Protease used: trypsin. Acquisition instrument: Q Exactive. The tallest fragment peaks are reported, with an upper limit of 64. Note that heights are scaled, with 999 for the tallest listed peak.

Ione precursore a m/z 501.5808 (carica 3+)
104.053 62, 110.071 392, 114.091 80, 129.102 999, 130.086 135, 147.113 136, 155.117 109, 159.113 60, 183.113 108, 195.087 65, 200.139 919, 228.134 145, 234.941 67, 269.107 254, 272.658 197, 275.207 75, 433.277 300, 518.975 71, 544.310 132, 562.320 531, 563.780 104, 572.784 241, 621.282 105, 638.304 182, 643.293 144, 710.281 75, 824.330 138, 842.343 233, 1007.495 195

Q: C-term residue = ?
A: Lysine, K.

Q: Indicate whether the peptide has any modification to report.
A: No modifications to list.

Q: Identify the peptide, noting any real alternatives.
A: {"NIMHGSDSVESAKK": 0.99}

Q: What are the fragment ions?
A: imm M 104.053; imm H 110.071; y1-H2O 129.102; y1-NH3 130.086; y1 147.113; int HG 195.087; a2 200.139; b2 228.134; int MH 269.107; y5-H2O^2+ 272.658; y2 275.207; y4 433.277; y5-H2O 544.310; y5 562.320; y11-H2O^2+ 563.780; y11^2+ 572.784; y12^2+ 638.304; b8-H2O 824.330; b8 842.343; y10 1007.495